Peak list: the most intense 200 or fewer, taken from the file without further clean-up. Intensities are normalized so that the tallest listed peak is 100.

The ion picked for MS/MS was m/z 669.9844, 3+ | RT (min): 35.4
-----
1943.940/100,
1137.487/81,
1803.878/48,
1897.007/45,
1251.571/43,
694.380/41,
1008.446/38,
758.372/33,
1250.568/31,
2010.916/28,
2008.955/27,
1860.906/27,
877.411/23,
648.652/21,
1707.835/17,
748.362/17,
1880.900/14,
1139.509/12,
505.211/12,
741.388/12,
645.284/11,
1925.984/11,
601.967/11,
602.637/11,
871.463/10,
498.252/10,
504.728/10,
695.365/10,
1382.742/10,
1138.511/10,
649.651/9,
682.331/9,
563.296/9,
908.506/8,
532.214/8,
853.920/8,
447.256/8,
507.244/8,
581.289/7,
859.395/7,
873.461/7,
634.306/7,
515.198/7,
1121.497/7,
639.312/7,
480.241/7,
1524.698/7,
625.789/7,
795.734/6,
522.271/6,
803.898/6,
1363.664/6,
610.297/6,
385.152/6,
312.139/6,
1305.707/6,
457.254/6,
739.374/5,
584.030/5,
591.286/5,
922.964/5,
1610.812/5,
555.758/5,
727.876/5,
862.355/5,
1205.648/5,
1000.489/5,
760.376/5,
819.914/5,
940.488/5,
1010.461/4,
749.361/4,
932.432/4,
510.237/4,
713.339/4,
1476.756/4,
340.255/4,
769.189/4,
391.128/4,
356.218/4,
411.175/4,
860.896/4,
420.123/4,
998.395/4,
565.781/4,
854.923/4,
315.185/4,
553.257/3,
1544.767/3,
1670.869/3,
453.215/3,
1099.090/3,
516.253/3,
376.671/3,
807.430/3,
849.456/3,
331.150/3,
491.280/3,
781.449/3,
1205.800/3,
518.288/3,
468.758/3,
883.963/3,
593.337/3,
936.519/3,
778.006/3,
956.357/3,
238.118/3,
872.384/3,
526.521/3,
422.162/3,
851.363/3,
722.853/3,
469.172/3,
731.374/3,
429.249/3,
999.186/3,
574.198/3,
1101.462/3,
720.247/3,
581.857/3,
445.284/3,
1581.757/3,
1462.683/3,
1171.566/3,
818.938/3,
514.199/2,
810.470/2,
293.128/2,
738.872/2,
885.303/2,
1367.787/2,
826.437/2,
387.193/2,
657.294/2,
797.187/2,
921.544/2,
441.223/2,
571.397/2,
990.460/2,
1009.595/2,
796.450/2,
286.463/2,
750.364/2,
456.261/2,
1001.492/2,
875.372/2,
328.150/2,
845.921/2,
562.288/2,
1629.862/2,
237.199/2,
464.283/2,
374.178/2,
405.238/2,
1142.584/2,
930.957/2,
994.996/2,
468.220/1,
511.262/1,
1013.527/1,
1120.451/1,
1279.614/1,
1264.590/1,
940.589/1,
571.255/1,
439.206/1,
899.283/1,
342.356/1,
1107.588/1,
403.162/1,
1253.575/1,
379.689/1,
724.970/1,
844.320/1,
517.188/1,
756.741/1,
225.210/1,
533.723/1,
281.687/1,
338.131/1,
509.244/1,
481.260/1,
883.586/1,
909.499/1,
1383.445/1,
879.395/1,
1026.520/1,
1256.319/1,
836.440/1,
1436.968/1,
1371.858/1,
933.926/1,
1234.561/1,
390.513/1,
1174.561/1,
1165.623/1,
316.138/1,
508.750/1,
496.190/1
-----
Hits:
* M[Oxidation]GPTELLIEMEDWKGDK	99%
PTMs: oxidation on M1; Chemical formula: C87H138N20O30S2; Calculated mass: 2006.9329 Da; Precursor mass error: -0.8 ppm; Explained intensity: 42%; Bond coverage: 12 of 16; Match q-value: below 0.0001; Protein: Fibrinogen beta chain (FGB, P02675); Order taken from the database: D12-W13, K14-K17
Fragment annotation:
- 447.256: y4
- 748.362: y6
- 877.411: y7
- 439.206: y7^2
- 1008.446: y8
- 504.728: y8^2
- 1137.487: y9
- 1250.568: y10
- 625.789: y10^2
- 1363.664: y11
- 682.331: y11^2
- 1476.756: y12
- 738.872: y12^2
- 853.920: y14^2
- 1803.878: y15
- 601.967: y15^3
- 1860.906: y16
- 930.957: y16^2
- 403.162: b4
- 532.214: b5
- 645.284: b6
- 758.372: b7
- 871.463: b8
- 1000.489: b9
- 429.249: y4-H2O
- 859.395: y7-H2O
- 1120.451: y9-NH3
- 238.118: b3-CH4SO
- 385.152: b4-H2O
- 514.199: b5-H2O
- 581.289: b6-CH4SO
- 694.380: b7-CH4SO
- 648.652: precursor-CH4SO^3
- 328.150: internal PTE
- 356.218: internal ELL
- 749.361: y6+i
- 750.364: y6+2i
- 1001.492: b9+i
- 1251.571: y10+i

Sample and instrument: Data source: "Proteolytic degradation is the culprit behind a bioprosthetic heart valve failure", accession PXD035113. The sample derives from Homo sapiens. The protease here was trypsin. Analysis was carried out on maXis.